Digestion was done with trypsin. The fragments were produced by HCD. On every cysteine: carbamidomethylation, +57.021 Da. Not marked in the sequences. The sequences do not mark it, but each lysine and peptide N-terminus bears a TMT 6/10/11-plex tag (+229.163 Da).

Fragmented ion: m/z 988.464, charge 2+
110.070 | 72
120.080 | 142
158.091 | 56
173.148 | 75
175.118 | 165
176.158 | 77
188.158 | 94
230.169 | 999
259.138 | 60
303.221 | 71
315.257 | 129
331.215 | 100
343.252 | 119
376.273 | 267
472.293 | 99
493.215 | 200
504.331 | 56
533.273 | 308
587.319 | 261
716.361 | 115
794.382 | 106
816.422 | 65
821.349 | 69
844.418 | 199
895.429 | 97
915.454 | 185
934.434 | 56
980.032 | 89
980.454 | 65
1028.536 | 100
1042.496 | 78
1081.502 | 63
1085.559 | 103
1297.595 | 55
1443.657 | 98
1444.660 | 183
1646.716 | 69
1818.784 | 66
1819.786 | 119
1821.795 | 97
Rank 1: TSDFNTFLAQEGCTR
How sure: 0.99
Chemical formula: C81[13C]4H131N22[15N]O29S | Monoisotopic mass: 1974.9308 Da | Matched intensity: 49% | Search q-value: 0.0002 | Neutral mass: 1974.913 Da
Identified fragments:
ion	m/z
F immonium	120.080
y1-NH3	158.091
y1	175.118
cleaved tag	230.169
y2-NH3	259.138
a1	303.221
b1	331.215
y4	493.215
b3	533.273
b5	794.382
y7	821.349
b6	895.429
y8	934.434
b7	1042.496
y9	1081.502
y12	1443.657